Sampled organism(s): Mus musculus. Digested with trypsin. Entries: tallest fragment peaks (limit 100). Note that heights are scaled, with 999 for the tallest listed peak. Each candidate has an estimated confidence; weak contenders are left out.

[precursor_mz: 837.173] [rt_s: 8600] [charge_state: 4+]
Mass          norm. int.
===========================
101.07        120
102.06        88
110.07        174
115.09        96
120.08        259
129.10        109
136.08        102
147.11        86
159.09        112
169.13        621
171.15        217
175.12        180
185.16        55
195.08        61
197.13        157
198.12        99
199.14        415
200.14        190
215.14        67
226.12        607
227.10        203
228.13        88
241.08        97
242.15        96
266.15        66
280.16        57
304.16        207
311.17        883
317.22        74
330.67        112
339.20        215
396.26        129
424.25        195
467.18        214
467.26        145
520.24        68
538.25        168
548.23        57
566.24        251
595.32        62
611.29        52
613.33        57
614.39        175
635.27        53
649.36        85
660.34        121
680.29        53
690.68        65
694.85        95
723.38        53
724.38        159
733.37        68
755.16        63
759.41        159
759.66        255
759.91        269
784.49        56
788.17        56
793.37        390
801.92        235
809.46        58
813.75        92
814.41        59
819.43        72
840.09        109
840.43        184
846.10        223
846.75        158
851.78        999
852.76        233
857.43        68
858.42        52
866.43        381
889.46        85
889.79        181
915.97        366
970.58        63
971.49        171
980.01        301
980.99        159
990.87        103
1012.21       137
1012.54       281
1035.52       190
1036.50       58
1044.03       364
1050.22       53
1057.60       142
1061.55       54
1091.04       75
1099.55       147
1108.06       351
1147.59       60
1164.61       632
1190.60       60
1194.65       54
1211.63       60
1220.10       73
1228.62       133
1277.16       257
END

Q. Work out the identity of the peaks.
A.
| m/z | ion |
|---|---|
| 851.78 | y21^3 |
| 311.17 | internal-PVN |
| 1164.61 | y19^2 |
| 169.13 | internal-PV-28 |
| 226.12 | internal-PQ |
| 793.37 | b7 |
| 866.43 | y14^2 |
| 915.97 | y15^2 |
| 1044.03 | y17^2 |
| 1108.06 | y18^2 |
| 980.01 | y16^2 |
| 1277.16 | y21^2 |
| 566.24 | b5 |
| 801.92 | y13^2 |
| 339.20 | internal-IPQ |
| 467.18 | b4 |
| 304.16 | y2 |
| 227.10 | internal-EP |
| 424.25 | internal-PVNI |
| 200.14 | internal-NI-28 |
| 1035.52 | y17-17^2 |
| 889.79 | y22^3 iso1 |
| 175.12 | y1 |
| 110.07 | imm(H) |
| 971.49 | y16-17^2 |
| 538.25 | a5 |
| 197.13 | internal-PV |
| 1099.55 | y18-17^2 |
| 467.26 | internal-PQLQ |
| 1228.62 | y20^2 |
| 660.34 | y5 |
| 101.07 | imm(Q) |
| 330.67 | y5^2 |
| 136.08 | imm(Y) |
| 198.12 | internal-PQ-28 |
| 241.08 | b2 |
| 242.15 | internal-QL |
| 694.85 | y11^2 |
| 102.06 | imm(E) |
| 228.13 | internal-NI |
| 889.46 | y22^3 |
| 1220.10 | y20-17^2 |
| 819.43 | y20^3 |
| 857.43 | y14-18^2 |
| 215.14 | internal-TL |
| 595.32 | internal-PQLQQ |
| 548.23 | b5-18 |
| 613.33 | y10^2 |
| 680.29 | b6 |

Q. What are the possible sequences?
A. [Gln->pyro-Glu]-QEEPVNIPQLQQQVETLYHSLLDRAEER
Match confidence: very high